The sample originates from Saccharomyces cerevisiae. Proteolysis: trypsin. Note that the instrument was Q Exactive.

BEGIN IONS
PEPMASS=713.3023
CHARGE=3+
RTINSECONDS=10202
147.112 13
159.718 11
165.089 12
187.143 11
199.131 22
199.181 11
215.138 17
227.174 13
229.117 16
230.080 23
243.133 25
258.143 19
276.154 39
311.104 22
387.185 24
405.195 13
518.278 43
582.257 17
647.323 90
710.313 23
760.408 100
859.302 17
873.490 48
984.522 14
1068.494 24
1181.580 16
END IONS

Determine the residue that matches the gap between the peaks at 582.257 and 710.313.
The gap amounts to 128.056; the matching residue is glutamine (Q) at residue mass 128.059.

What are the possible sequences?
YM[Oxidation]SIAQC[Methylthio]C[Methylthio]EQLLEIEEK, probability 99%

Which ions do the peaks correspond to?
y1 147.112
int. LL-28 199.181
int. LE-28 215.138
int. LL 227.174
int. LE 243.133
y2-18 258.143
y2 276.154
b2 311.104
y3-18 387.185
y3 405.195
y4 518.278
b5 582.257
y5 647.323
b6 710.313
y6 760.408
b7 859.302
y7 873.490
y8-17 984.522

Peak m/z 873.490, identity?
You are looking at y7 at m/z 873.490, which corresponds to the last 7 residues (LLEIEEK), charge 1+.